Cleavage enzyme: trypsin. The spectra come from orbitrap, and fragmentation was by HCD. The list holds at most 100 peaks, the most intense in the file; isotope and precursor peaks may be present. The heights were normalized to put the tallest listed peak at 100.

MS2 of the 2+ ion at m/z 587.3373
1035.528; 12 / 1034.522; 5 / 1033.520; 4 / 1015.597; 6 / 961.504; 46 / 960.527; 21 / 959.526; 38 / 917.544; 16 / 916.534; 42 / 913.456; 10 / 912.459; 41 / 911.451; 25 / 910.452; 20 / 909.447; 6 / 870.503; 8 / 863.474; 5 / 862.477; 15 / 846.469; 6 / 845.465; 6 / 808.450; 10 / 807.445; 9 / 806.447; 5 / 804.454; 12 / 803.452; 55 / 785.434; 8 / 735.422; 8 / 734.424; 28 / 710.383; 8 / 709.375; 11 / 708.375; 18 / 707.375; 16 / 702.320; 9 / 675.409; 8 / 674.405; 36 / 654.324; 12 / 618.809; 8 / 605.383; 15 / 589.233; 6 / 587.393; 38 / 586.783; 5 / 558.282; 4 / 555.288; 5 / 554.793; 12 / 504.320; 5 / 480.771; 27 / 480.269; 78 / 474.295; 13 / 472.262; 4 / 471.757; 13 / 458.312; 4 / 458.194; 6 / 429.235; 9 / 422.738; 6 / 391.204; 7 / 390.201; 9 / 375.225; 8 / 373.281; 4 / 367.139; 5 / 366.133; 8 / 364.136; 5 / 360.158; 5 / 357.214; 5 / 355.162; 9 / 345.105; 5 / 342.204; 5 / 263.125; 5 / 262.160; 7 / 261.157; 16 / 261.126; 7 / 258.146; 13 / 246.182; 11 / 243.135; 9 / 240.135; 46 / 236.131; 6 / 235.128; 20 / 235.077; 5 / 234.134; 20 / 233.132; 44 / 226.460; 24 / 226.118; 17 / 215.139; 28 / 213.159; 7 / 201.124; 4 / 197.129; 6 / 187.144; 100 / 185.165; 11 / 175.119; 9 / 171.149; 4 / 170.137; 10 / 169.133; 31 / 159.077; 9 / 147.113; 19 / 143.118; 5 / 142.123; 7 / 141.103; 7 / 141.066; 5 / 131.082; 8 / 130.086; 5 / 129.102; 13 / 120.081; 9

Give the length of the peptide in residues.
11 residues.

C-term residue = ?
Lysine [K].

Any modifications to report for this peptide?
No.

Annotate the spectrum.
y7+: 803.452
b3-H2O+: 240.135
y8+: 916.534
y6+: 674.405
y1+: 147.113
y8+ isotope: 917.544
y1-H2O+: 129.102
b3+: 258.146
y4+: 474.295
y7+ isotope: 804.454
y2+: 246.182
int VIES: 429.235
b2+: 159.077
a2+: 131.082
y6+ isotope: 675.409
y7-H2O+: 785.434
y3+: 375.225
y9+: 1015.597
y1-NH3+: 130.086
y3-H2O+: 357.214
int VIE: 342.204
b2-H2O+: 141.066

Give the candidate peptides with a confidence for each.
#1 GTVIESIVEVK [confident, 99%]

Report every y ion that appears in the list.
y1, y2, y3, y4, y6, y7, y8 and y9.

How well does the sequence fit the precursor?
theoretical_mz=587.3399; error=-4.4 ppm.

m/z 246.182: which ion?
The m/z 246.182 peak is y2+, meaning the last 2 residues (VK), charge 1+.